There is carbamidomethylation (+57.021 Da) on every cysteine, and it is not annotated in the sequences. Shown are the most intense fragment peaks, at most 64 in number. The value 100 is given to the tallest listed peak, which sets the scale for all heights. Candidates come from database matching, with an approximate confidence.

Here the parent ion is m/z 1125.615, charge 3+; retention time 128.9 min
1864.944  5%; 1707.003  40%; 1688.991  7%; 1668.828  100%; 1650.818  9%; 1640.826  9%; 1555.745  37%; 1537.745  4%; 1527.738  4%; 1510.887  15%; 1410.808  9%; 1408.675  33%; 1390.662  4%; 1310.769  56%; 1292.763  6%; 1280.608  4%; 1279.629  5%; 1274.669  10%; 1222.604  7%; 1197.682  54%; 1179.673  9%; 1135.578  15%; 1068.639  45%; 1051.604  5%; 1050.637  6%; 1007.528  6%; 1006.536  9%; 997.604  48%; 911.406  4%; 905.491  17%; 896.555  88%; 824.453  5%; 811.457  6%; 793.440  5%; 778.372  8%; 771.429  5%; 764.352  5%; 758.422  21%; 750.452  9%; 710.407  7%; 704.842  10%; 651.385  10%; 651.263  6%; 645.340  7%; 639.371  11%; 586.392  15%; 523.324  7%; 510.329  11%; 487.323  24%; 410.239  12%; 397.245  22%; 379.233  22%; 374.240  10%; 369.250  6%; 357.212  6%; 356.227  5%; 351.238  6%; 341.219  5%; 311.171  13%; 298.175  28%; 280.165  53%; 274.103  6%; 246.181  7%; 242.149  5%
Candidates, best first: {"KVGMTQIFTESGEFIPVTVIEATPNVVLQVK": "confident, 99%"}
Elemental formula: C154H252N36O46S | Bonds covered: 20 of 30 | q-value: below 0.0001 | Protein's organism: Streptococcus mutans
Matched peaks: {"246.181": "y2", "374.240": "y3", "487.323": "y4", "586.392": "y5", "896.555": "y8", "997.604": "y9", "1068.639": "y10", "1197.682": "y11", "1310.769": "y12", "1510.887": "y14", "1707.003": "y16", "645.340": "b6", "758.422": "b7", "905.491": "b8", "1006.536": "b9", "1135.578": "b10", "1222.604": "b11", "1279.629": "b12", "1408.675": "b13", "704.842": "b13²⁺", "1555.745": "b14", "778.372": "b14²⁺", "1668.828": "b15", "1864.944": "b17", "356.227": "y3-H2O", "357.212": "y3-NH3", "1050.637": "y10-H2O", "1051.604": "y10-NH3", "1179.673": "y11-H2O", "1292.763": "y12-H2O", "1688.991": "y16-H2O", "1390.662": "b13-H2O", "1537.745": "b14-H2O", "1650.818": "b15-H2O", "1640.826": "a15", "242.149": "int QI", "274.103": "int ESG", "280.165": "int PVT-H2O", "298.175": "int PVT", "311.171": "int PNV", "341.219": "int VLQ", "397.245": "int PVTV", "410.239": "int PNVV", "510.329": "int PVTVI", "523.324": "int PNVVL", "639.371": "int PVTVIE", "651.385": "int PNVVLQ"}

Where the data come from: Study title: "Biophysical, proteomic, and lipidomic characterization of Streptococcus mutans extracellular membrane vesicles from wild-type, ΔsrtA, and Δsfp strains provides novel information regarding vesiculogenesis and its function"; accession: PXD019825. The sample material stems from Streptococcus mutans serotype C. Sample conditions: material: cytoplasmic membrane; medium: Terleckyj defined medium; genotype: srtA deletion. Protease: trypsin. Acquisition was done on Q Exactive HF.